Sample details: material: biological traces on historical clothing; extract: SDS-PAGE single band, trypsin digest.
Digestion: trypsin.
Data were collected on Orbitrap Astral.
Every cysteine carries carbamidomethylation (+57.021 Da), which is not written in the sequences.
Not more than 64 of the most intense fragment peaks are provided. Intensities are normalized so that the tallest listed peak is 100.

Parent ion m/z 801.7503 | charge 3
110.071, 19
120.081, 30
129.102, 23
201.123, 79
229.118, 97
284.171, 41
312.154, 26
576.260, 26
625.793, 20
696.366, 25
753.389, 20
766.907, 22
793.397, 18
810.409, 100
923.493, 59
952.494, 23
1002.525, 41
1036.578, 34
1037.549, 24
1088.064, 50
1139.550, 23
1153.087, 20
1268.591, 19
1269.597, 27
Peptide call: VETATADALHCVVIIGGPLSDHK
Posterior probability: 0.90
PTMs: only the fixed ones | Formula: C104H171N29O34S | Monoisotopic mass: 2402.2264 Da | Mass error: +1.1 ppm | Bond coverage: 9 of 22 | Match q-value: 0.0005
Identified fragments: y2 = 284.171 | y6 = 696.366 | y7 = 753.389 | y8 = 810.409 | y9 = 923.493 | y10 = 1036.578 | y20²⁺ = 1037.549 | y21²⁺ = 1088.064 | b2 = 229.118 | b12 = 1268.591 | y1-H2O = 129.102 | b3-H2O = 312.154 | b11-H2O²⁺ = 576.260 | b12-H2O²⁺ = 625.793 | a2 = 201.123 | Imm-H = 110.071 | b12 iso1 = 1269.597